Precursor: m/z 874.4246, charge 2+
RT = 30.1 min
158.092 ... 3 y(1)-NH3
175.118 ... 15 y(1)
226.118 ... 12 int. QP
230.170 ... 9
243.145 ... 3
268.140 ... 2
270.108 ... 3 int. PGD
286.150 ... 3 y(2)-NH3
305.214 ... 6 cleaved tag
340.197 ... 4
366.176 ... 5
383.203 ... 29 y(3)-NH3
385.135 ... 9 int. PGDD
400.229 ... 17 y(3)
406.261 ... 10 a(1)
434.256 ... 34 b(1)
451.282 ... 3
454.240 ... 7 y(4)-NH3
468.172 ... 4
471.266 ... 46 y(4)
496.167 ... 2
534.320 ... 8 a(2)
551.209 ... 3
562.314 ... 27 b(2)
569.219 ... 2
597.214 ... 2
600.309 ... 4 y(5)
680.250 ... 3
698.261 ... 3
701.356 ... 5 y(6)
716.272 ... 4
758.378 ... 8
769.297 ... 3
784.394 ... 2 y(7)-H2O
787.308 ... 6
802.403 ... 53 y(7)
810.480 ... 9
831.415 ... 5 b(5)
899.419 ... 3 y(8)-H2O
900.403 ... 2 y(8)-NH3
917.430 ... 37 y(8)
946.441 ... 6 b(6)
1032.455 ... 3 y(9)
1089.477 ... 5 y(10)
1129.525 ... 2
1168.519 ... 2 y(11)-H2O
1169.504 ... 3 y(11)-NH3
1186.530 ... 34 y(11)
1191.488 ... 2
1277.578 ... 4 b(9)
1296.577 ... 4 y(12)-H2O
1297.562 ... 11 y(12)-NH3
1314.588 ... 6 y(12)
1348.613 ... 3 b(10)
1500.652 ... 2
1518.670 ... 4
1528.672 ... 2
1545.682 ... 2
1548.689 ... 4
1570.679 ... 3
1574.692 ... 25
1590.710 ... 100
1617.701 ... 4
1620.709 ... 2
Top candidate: [TMTpro]-EQPGDDTTEAPQR (0.99)
PTMs: a TMTpro tag on the N-terminus
Theoretical neutral mass: 1746.8345 Da
Explained intensity: 65%
Cleavages seen: 11 of 12
Taxon: Mus musculus
Observed mass: 1746.835 Da

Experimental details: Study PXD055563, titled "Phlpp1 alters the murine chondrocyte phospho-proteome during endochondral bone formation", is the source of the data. Sampled organism(s): Mus musculus. The sample: material: chondrocytes; extract: total protein (unenriched); fraction: 12. Enzyme: trypsin. Spectra from Orbitrap Fusion Lumos.